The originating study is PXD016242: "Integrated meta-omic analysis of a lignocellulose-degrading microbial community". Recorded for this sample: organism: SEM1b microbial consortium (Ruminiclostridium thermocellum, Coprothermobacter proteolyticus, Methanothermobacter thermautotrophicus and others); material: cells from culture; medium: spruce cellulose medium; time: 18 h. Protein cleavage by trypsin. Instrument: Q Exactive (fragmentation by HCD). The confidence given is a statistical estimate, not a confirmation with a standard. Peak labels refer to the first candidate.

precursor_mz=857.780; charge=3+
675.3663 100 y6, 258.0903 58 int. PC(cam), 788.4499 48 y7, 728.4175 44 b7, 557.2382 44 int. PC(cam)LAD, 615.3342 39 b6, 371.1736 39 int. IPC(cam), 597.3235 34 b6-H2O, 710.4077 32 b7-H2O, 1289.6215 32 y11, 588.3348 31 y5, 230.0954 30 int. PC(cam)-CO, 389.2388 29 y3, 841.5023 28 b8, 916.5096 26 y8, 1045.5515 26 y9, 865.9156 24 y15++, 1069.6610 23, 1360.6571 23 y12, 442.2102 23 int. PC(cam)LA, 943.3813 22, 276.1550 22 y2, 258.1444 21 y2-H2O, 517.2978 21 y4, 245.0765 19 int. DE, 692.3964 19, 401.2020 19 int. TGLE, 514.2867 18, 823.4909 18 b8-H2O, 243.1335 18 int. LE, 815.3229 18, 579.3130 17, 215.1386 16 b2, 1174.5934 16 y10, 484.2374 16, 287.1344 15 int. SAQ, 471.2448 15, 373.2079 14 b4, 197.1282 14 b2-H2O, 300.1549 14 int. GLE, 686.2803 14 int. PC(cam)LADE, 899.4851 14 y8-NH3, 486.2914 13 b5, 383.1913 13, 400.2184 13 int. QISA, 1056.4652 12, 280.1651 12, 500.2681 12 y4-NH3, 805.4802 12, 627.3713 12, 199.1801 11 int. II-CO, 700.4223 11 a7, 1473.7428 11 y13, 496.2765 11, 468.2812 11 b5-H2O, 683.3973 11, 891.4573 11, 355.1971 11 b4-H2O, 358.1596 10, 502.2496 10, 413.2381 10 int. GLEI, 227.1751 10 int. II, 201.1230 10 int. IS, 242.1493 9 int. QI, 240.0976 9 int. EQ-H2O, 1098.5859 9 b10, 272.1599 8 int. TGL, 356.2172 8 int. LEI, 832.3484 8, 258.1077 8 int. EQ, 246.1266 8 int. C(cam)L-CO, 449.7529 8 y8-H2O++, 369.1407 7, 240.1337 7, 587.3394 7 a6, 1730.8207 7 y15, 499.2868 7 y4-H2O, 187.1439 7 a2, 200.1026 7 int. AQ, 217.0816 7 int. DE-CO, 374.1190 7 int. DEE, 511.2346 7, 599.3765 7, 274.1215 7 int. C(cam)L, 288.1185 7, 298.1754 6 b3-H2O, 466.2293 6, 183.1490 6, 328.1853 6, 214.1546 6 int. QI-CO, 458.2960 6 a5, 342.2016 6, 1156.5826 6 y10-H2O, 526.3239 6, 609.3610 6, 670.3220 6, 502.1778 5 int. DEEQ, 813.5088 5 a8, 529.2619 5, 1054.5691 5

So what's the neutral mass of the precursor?
2570.318 Da, found by subtracting 1.00728 from the m/z and multiplying the difference by 3.

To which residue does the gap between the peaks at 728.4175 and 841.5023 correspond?
A difference of 113.0848 is observed; it matches leucine or isoleucine (L/I), residue mass 113.0841.

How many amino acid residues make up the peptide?
Peptide length = 23 residues.

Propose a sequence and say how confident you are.
LTTGLEIIPC(cam)LADEEQISAQLEK [99%]

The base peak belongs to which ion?
Assignment for m/z 675.3663: y6, i.e. the last 6 residues (SAQLEK), charge 1+.

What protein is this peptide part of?
Type II secretion system protein E (Cthe_1107, A3DEG0, Acetivibrio thermocellus), residues 327 to 349.

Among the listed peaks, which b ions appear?
b2, b4, b5, b6, b7, b8 and b10.